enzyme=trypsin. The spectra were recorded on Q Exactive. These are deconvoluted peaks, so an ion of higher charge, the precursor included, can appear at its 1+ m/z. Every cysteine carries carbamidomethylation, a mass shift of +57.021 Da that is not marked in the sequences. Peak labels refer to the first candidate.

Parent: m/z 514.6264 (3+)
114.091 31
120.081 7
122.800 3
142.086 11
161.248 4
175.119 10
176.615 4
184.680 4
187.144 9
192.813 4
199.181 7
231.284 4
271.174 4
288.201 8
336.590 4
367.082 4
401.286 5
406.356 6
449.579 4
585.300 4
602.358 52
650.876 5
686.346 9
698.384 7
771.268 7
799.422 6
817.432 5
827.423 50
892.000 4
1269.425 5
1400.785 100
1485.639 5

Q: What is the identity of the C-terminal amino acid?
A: R, arginine.

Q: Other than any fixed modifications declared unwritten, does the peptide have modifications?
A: Yes. To report: acetylation on the N-terminus.

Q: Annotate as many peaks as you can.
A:
175.119	y1 +R
288.201	y2 +I
401.286	y3 +I
602.358	y5 +SN
1400.785	y12
142.086	b1 +(ac)-V
698.384	b6
827.423	b7 +E
271.174	y2-NH3
114.091	a1

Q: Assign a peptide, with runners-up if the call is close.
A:
1) (ac)-VTIRADEISNIIR (99%)

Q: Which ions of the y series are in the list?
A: y1, y2, y3, y5 and y12.

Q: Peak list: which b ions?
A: b1, b6 and b7.